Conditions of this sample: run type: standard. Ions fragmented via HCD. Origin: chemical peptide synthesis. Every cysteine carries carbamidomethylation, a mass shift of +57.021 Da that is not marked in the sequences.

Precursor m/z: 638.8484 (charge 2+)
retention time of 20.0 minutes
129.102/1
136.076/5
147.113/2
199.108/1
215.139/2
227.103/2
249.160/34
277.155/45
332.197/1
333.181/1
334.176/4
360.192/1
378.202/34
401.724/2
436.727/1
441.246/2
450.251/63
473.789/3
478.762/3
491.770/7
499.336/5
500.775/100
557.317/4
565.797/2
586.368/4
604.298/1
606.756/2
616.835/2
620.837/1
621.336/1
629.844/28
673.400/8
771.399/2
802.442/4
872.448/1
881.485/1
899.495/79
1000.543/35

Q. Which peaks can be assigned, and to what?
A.
147.113: y1
499.336: y4
586.368: y5
673.400: y6
802.442: y7
401.724: y7²⁺
899.495: y8
450.251: y8²⁺
1000.543: y9
500.775: y9²⁺
557.317: y10²⁺
277.155: b2
378.202: b3
604.298: b5
565.797: b10²⁺
129.102: y1-H2O
881.485: y8-H2O
441.246: y8-H2O²⁺
491.770: y9-H2O²⁺
360.192: b3-H2O
249.160: a2
629.844: p-H2O²⁺
199.108: internal-TP
215.139: internal-IT
227.103: internal-PE
136.076: immonium Y

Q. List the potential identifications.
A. YITPESSPVRK
Confidence: 99%

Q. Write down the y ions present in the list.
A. y1, y4, y5, y6, y7, y8, y9 and y10.

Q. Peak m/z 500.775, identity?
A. The ion observed at m/z 500.775 is y9²⁺. It represents the last 9 residues (TPESSPVRK), charge 2+.

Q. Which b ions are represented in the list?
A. b2, b3, b5 and b10.